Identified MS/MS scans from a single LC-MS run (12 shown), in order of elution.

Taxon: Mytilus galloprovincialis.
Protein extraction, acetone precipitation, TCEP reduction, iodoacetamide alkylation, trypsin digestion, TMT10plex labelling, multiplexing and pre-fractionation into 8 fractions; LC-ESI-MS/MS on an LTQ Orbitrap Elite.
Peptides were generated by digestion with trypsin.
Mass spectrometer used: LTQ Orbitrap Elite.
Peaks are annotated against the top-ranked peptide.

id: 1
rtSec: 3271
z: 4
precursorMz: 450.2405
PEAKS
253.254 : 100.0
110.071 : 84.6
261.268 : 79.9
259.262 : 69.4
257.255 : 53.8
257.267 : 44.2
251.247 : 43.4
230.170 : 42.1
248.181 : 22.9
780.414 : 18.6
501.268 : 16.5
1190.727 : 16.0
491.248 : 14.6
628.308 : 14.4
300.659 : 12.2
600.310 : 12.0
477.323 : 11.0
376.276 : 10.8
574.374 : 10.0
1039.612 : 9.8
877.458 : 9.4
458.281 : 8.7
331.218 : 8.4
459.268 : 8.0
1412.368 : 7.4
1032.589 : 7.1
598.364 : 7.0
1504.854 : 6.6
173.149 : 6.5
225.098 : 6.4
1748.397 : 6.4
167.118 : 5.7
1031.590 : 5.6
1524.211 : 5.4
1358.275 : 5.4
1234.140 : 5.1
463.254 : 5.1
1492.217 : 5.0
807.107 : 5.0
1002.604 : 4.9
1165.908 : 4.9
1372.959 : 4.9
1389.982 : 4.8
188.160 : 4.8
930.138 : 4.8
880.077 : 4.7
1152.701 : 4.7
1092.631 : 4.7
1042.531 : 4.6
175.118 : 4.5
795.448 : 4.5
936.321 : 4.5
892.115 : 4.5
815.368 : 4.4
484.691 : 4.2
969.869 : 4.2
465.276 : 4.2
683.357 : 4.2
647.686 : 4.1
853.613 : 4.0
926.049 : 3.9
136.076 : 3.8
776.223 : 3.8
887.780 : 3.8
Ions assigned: 175.118 y1, 459.268 y4, 683.357 y6, 780.414 y7, 877.458 y8, 331.218 b1, 491.248 b2, 628.308 b3, 463.254 a2, 600.310 a3, 110.071 imm H, 230.170 intact tag
Shortlist: {"[+229.1629]-TC[+57.0215]HVPPPPSHAVNR": "very high"}

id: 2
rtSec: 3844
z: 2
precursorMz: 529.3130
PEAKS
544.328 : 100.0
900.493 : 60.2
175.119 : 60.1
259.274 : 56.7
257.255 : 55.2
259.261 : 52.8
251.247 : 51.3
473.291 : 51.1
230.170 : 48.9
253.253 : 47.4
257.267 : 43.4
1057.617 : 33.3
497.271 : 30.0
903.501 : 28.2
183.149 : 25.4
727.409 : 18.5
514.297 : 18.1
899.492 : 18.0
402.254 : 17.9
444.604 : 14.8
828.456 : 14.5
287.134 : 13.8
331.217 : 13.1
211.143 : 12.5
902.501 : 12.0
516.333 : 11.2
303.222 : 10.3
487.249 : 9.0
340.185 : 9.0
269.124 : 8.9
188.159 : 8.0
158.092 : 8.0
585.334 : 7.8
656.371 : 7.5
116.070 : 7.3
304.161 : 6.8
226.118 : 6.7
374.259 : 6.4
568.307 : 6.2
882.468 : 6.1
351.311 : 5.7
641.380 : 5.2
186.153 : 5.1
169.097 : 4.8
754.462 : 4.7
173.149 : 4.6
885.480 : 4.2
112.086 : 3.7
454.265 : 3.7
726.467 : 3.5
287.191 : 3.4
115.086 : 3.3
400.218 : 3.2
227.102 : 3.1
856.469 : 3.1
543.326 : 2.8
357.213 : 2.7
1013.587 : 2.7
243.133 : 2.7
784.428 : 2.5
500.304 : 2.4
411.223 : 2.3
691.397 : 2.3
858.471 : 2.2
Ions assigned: 175.119 y1, 304.161 y2, 514.297 y4, 585.334 y5, 656.371 y6, 727.409 y7, 331.217 b1, 402.254 b2, 473.291 b3, 544.328 b4, 641.380 b5, 754.462 b6, 158.092 y1-NH3, 287.134 y2-NH3, 400.218 y3-NH3, 497.271 y4-NH3, 568.307 y5-NH3, 303.222 a1, 374.259 a2, 516.333 a4, 726.467 a6, 1057.617 precursor, 340.185 internal-PIE, 411.223 internal-APIE, 112.086 imm R-NH3, 230.170 intact tag
Shortlist: {"[+229.1629]-TAAAPIER": "very high"}

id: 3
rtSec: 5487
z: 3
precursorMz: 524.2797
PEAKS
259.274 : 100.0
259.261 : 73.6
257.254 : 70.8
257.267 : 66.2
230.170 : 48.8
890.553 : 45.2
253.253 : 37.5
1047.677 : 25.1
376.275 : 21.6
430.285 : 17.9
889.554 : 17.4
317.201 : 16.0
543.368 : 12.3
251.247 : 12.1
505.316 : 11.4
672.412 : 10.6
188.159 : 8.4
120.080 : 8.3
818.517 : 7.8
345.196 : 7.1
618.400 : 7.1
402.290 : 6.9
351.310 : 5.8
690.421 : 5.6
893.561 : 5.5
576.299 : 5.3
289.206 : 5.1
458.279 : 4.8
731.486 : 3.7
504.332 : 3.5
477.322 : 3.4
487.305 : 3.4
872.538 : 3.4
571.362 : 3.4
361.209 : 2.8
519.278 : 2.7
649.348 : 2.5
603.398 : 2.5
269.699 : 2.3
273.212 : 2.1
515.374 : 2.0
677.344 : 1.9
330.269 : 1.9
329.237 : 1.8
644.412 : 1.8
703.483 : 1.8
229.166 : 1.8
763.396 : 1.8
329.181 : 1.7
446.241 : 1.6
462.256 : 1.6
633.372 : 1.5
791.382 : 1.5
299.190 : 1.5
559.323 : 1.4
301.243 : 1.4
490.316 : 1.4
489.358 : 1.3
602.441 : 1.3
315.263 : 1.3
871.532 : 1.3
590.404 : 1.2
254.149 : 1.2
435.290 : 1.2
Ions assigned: 376.275 y1, 504.332 y2, 633.372 y3, 361.209 b1, 462.256 b2, 519.278 b3, 576.299 b4, 677.344 b5, 791.382 b6, 487.305 y2-NH3, 649.348 a5, 763.396 a6, 120.080 imm F, 230.170 intact tag
Shortlist: {"[+229.1629]-MTGGTNFEQK[+229.1629]": "high"}

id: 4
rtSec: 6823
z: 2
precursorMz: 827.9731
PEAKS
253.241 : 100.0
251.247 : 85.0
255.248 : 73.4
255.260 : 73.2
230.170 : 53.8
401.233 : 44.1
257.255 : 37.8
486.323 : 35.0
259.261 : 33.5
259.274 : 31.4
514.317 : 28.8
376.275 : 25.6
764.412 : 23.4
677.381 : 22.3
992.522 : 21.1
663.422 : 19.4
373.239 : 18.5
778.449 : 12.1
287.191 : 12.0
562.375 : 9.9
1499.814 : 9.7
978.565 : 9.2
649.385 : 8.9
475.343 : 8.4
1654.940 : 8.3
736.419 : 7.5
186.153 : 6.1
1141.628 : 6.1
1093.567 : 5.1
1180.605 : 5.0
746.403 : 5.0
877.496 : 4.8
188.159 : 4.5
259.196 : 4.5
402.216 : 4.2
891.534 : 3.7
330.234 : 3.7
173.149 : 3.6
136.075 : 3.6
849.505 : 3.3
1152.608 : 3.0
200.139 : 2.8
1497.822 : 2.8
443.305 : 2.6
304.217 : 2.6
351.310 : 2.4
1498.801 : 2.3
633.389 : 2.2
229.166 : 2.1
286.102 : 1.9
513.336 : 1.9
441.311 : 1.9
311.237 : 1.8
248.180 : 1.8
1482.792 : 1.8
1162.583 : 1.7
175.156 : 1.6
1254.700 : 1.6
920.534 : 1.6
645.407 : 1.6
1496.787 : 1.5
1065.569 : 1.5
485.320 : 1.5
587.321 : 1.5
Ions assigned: 376.275 y1, 475.343 y2, 562.375 y3, 663.422 y4, 778.449 y5, 891.534 y6, 978.565 y7, 1141.628 y8, 287.191 b1, 401.233 b2, 514.317 b3, 677.381 b4, 764.412 b5, 877.496 b6, 992.522 b7, 1093.567 b8, 1180.605 b9, 645.407 y4-H2O, 746.403 b5-H2O, 1162.583 b9-H2O, 259.196 a1, 373.239 a2, 486.323 a3, 649.385 a4, 736.419 a5, 849.505 a6, 1065.569 a8, 1152.608 a9, 1654.940 precursor, 136.075 imm Y, 230.170 intact tag
Shortlist: {"[+229.1629]-GNIYSIDTSVK[+229.1629]": "very high"}

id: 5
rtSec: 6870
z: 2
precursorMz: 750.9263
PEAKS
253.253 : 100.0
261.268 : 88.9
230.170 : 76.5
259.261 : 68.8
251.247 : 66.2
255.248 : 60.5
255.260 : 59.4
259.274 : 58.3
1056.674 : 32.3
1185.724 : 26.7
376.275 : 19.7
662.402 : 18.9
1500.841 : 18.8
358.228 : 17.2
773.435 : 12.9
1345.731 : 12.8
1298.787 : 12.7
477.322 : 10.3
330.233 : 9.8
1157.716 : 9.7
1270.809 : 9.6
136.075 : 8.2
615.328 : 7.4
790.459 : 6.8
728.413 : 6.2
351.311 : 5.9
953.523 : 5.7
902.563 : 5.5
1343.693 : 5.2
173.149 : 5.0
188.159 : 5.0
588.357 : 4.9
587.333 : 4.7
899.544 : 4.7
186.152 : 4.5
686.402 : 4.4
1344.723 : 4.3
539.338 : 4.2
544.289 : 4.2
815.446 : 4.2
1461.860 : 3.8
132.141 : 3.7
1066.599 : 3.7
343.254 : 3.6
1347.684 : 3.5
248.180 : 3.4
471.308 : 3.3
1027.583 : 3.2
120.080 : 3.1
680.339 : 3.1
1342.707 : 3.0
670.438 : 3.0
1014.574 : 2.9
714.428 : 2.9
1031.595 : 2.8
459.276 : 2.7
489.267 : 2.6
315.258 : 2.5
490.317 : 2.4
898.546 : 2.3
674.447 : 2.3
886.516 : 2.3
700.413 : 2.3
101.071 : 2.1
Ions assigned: 376.275 y1, 539.338 y2, 686.402 y3, 773.435 y4, 886.516 y5, 1014.574 y7, 358.228 b1, 544.289 b3, 615.328 b4, 728.413 b5, 815.446 b6, 330.233 a1, 459.276 a2, 587.333 a4, 700.413 a5, 1500.841 precursor, 101.071 imm Q, 120.080 imm F, 136.075 imm Y, 230.170 intact tag
Shortlist: {"[+229.1629]-QEGALSFYK[+229.1629]": "high"}
Probable second peptide in the scan: [+229.1629]-QLK[+229.1629]LDEIYQGQTK[+229.1629], charge 3, m/z 751.11; its peaks: 471.308 b2, 477.322 y2, 662.402 y4, 790.459 y5, 953.523 y6, 1056.674 b5, 1066.599 y7, 1185.724 b6, 1461.860 b8

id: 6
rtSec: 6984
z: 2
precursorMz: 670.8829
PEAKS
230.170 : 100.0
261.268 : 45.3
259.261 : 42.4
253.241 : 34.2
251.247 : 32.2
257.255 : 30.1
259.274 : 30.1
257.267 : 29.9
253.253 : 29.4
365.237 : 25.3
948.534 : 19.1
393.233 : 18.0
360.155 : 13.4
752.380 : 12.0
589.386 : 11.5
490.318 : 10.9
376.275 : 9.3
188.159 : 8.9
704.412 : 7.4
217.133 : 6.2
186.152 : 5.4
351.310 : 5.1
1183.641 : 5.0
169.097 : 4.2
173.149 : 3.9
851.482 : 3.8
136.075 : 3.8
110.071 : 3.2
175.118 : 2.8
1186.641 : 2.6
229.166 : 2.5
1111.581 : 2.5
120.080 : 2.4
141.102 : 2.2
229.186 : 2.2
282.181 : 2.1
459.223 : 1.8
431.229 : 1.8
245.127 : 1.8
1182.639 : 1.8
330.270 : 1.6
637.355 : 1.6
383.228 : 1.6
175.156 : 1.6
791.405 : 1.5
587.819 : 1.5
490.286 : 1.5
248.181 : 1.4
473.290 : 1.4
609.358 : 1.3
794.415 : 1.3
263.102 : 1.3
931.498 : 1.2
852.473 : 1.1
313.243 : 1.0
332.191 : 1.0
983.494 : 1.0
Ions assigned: 376.275 y1, 490.318 y2, 589.386 y3, 704.412 y4, 851.482 y5, 948.534 y6, 393.233 b1, 490.286 b2, 637.355 b3, 752.380 b4, 473.290 y2-NH3, 931.498 y6-NH3, 365.237 a1, 609.358 a3, 360.155 internal-PFD, 459.223 internal-PFDV, 120.080 imm F, 136.075 imm Y, 230.170 intact tag
Shortlist: {"[+229.1629]-YPFDVNK[+229.1629]": "very high"}

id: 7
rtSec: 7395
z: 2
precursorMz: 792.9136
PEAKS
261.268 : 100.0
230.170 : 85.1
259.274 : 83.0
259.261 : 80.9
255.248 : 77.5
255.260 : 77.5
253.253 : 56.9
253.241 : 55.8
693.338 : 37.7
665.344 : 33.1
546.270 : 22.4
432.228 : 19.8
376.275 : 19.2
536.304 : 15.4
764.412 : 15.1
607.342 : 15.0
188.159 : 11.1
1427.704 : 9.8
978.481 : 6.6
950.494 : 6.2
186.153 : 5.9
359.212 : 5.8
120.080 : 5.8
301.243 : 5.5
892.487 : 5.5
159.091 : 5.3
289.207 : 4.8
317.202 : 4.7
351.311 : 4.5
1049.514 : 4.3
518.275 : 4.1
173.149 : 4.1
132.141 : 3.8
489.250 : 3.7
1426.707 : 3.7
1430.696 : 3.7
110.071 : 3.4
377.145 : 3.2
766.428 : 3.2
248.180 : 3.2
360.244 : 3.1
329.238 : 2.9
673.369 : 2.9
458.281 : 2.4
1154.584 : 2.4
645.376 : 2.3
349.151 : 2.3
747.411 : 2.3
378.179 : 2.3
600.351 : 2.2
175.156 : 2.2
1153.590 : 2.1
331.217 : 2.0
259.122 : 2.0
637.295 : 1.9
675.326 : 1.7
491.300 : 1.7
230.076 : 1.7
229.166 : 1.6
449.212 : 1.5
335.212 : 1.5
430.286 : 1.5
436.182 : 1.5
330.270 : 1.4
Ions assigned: 376.275 y1, 536.304 y2, 607.342 y3, 892.487 y5, 1153.590 y8, 317.202 b1, 432.228 b2, 489.250 b3, 546.270 b4, 693.338 b5, 978.481 b7, 1049.514 b8, 675.326 b5-H2O, 289.207 a1, 518.275 a4, 665.344 a5, 950.494 a7, 120.080 imm F, 159.091 imm W, 230.170 intact tag, 1154.584 y8 isotope
Shortlist: {"[+229.1629]-SDGGFVWAC[+57.0215]K[+229.1629]": "very high"}

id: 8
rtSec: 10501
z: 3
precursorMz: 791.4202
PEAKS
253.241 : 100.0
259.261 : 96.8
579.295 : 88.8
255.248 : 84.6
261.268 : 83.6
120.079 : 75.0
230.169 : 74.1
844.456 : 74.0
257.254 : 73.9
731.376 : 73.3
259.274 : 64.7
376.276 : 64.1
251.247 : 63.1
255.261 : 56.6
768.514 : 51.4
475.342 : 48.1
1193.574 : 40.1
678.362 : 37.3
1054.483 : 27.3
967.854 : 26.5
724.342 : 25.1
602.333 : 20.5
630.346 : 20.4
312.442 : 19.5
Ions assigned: 376.276 y1, 475.342 y2, 602.333 b4, 731.376 b5, 844.456 b6, 1193.574 b9, 768.514 y5-CH4SO, 120.079 imm F, 230.169 intact tag
Shortlist: {"[+229.1629]-ISGDELFSDAFEPM[+15.9949]IVK[+229.1629]": "high"}

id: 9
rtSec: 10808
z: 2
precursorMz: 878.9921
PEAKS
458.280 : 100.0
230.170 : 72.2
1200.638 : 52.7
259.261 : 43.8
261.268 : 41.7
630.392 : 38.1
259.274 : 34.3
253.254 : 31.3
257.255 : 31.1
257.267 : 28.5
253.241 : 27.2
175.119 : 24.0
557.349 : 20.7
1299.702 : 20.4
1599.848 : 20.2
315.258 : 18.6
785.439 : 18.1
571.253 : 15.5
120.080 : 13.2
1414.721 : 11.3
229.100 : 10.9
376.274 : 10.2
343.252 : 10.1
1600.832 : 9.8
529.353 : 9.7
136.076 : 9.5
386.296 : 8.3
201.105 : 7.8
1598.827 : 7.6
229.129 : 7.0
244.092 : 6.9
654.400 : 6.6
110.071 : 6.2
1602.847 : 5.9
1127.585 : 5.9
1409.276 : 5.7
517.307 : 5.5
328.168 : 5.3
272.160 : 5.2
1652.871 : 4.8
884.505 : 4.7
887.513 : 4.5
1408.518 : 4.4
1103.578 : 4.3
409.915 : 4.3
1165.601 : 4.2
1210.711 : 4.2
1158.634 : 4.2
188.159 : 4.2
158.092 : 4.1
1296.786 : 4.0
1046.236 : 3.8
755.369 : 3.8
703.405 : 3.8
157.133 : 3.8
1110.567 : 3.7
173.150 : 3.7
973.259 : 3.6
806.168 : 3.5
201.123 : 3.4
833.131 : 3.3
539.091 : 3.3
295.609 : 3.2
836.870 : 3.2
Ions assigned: 175.119 y1, 517.307 y5, 630.392 y6, 1103.578 y10, 1200.638 y11, 1299.702 y12, 1414.721 y13, 343.252 b1, 458.280 b2, 557.349 b3, 654.400 b4, 785.439 b5, 884.505 b6, 1127.585 b8, 158.092 y1-NH3, 229.129 y2-NH3, 1110.567 b8-NH3, 315.258 a1, 529.353 a3, 201.105 internal-PM-CO, 201.123 internal-SL, 229.100 internal-PM, 244.092 internal-QD, 272.160 internal-LAS, 328.168 internal-VPM, 571.253 internal-PMVQD, 230.170 intact tag
Shortlist: {"[+229.1629]-IDVPMVQDLASLAR": "very high"}

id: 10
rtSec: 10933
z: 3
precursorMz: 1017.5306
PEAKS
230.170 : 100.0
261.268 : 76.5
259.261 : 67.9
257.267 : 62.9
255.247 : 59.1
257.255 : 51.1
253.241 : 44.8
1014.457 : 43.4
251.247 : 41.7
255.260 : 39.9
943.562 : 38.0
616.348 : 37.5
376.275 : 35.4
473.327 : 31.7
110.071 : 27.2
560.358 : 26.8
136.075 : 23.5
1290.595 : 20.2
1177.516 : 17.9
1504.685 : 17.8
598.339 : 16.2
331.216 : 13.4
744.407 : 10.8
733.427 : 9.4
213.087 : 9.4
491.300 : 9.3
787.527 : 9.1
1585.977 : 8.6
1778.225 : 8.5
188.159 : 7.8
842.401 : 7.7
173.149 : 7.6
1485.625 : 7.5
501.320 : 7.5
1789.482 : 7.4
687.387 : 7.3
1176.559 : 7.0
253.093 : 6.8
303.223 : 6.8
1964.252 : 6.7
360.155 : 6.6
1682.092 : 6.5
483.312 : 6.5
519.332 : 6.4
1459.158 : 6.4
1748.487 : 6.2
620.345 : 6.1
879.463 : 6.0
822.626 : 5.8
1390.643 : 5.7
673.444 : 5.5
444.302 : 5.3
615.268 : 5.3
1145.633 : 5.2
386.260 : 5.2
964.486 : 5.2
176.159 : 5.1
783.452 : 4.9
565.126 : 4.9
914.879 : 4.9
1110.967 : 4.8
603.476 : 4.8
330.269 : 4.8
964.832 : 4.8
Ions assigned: 376.275 y1, 473.327 y2, 560.358 y3, 673.444 y4, 483.312 b3, 598.339 b4, 842.401 b6, 1014.457 b8, 1177.516 b9, 1290.595 b10, 1504.685 b12, 110.071 imm H, 136.075 imm Y, 230.170 intact tag
Shortlist: {"[+229.1629]-GPVDEDGDYIVDHTIVM[+15.9949]YLISPK[+229.1629]": "very high"}

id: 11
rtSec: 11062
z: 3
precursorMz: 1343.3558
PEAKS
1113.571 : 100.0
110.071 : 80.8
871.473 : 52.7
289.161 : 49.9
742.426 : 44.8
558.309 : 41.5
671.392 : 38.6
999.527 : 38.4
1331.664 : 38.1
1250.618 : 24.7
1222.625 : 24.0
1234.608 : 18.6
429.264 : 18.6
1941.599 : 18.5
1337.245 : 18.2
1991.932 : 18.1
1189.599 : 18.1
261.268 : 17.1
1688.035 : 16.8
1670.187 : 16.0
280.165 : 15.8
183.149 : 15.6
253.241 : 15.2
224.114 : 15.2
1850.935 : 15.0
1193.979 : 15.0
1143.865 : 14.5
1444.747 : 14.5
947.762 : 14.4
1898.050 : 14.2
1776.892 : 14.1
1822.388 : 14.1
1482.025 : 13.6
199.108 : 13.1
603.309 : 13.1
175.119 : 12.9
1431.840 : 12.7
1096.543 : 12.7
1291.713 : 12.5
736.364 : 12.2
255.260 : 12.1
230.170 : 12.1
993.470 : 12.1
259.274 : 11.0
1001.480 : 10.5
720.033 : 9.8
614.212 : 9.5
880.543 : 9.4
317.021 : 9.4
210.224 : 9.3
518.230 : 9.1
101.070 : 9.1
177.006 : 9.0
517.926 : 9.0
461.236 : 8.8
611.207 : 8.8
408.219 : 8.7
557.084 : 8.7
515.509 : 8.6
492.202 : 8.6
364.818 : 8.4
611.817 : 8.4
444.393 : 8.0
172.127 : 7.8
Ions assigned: 175.119 y1, 289.161 y3, 518.230 y5, 993.470 y9, 1234.608 y11, 1331.664 y12, 1444.747 y13, 1776.892 y17, 429.264 b2, 558.309 b3, 671.392 b4, 742.426 b5, 871.473 b6, 999.527 b7, 1113.571 b8, 1250.618 b9, 1096.543 b8-NH3, 1222.625 a9, 199.108 internal-PT, 461.236 internal-PTVY, 101.070 imm Q, 110.071 imm H, 230.170 intact tag
Shortlist: {"[+229.1629]-AQEIAEQNHLPTVYVIESGGAFLPLQSQIFNDGGR": "high"}

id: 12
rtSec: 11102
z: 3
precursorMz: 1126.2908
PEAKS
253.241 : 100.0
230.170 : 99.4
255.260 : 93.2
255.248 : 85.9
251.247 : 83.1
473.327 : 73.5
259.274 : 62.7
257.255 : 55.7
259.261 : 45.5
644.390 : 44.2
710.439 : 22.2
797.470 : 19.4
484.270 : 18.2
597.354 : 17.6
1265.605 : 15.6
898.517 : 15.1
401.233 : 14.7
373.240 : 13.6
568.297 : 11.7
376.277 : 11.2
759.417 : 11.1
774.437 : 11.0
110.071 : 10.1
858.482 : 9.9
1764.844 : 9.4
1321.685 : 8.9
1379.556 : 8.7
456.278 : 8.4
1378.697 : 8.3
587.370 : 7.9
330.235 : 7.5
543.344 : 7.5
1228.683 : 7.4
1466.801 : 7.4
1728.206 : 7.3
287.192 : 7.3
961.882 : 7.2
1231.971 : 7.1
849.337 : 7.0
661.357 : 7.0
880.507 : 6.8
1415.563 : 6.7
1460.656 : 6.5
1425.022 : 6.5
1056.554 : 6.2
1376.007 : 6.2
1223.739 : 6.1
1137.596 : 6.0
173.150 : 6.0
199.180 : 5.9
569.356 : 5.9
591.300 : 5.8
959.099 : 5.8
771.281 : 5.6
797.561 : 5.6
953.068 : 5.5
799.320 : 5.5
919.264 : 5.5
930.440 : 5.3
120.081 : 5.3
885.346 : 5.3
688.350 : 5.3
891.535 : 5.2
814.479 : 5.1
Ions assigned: 376.277 y1, 473.327 y2, 587.370 y3, 644.390 y4, 568.297 y8++, 287.192 b1, 401.233 b2, 661.357 b4, 774.437 b5, 569.356 y3-H2O, 484.270 b3-CH4SO, 597.354 b4-CH4SO, 710.439 b5-CH4SO, 797.470 b6-CH4SO, 898.517 b7-CH4SO, 373.240 a2, 230.170 intact tag
Shortlist: {"[+229.1629]-GNM[+15.9949]LLSTPILEDIK[+229.1629]IEYDVNGNPK[+229.1629]": "high"}